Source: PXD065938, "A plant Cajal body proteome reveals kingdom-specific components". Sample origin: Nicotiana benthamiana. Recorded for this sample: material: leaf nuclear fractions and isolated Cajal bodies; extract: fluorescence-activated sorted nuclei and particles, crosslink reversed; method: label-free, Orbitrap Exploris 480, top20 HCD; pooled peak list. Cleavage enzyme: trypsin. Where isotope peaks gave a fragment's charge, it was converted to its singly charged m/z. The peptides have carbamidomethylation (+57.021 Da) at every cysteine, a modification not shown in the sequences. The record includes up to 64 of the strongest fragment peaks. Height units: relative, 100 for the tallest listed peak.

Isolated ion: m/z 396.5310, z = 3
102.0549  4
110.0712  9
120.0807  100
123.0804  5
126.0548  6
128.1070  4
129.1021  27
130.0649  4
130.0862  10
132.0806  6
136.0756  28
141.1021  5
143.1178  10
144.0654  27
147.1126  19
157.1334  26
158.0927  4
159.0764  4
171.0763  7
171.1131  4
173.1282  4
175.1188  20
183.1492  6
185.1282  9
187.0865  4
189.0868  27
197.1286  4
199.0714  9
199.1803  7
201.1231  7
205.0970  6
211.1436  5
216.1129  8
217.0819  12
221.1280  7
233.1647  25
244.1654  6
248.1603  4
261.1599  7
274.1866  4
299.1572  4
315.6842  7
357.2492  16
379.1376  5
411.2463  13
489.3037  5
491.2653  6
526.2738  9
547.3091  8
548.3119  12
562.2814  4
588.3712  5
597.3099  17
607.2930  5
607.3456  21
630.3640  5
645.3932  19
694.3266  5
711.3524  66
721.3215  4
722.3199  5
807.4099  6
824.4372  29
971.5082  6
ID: DTFLNADHVR 0.99
Calculated monoisotopic mass: 1186.5731 Da
Precursor error: -1.6 ppm
Bonds covered: 8 of 9
Precursor neutral mass: 1186.571 Da
Fragment assignments:
120.0807: Imm-F
711.3524: y6
824.4372: y7
189.0868: a2
233.1647: int. FL-CO
175.1188: y1
597.3099: y5
411.2463: y3
217.0819: b2
199.0714: b2-H2O
526.2738: y4
110.0712: Imm-H
261.1599: int. FL
807.4099: y7-NH3
971.5082: y8
694.3266: y6-NH3
274.1866: y2
158.0927: y1-NH3
299.1572: y5++